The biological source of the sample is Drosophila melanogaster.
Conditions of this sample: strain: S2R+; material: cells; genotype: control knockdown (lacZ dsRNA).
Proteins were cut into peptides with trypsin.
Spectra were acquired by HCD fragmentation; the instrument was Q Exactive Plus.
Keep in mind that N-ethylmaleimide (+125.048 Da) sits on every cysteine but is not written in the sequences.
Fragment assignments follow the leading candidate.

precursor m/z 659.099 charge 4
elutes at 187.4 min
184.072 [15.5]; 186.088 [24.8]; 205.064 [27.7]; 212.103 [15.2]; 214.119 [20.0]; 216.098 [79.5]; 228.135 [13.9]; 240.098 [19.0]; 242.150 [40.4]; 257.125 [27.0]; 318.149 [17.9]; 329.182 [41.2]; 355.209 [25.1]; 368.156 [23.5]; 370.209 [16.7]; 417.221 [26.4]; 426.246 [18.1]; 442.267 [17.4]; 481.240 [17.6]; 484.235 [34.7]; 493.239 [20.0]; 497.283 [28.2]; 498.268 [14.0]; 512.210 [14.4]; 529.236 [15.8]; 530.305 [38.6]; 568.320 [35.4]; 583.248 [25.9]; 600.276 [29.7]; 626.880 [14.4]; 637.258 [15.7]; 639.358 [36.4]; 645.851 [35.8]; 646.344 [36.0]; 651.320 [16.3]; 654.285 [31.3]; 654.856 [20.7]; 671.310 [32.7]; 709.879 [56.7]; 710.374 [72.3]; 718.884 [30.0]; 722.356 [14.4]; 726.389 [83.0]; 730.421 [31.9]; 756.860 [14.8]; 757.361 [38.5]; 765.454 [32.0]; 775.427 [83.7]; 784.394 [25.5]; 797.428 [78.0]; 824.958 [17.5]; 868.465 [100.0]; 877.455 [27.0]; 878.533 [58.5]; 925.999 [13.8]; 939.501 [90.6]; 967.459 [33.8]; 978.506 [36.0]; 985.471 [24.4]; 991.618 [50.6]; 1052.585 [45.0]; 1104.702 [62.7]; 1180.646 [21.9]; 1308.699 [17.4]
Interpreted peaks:
y3 355.209
y4 426.246
y5 497.283
y6 568.320
y7 639.358
y8 726.389
y9 797.428
y10 868.465
y11 939.501
y12 1052.585
y13 1180.646
y14 1308.699
y14^2 654.856
y15^2 718.884
y16^2 775.427
y17^2 824.958
b3 214.119
b6 529.236
b7 600.276
b8 671.310
b9 784.394
b11 985.471
y14-18^2 645.851
y14-17^2 646.344
y15-18^2 709.879
y15-17^2 710.374
b6-17 512.210
b7-17 583.248
b8-17 654.285
b11-18 967.459
int(AN) 186.088
int(LN) 228.135
int(LQ) 242.150
int(QQ) 257.125
int(LQQ) 370.209
int(LQQQ) 498.268
Candidates, best first:
* AAANSNAALNSVLQQQLAAASAAAAHAK 99%
Mods: none
Elemental formula: C110H185N37O38
Theoretical neutral mass: 2632.3681 Da
Matched intensity: 62%
Bonds covered: 20 of 27
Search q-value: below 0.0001
Order not fixed by the main ion series: N4-N6, N10-S11, H26-K28
Probably mixed in: GM[Oxidation]LAYAYNVTM[Oxidation]SLIQNR/3 at m/z 659.66, with b2 205.064, b3 318.149, y3 417.221, y4 530.305, y6 730.421, y7 877.455, y8 978.506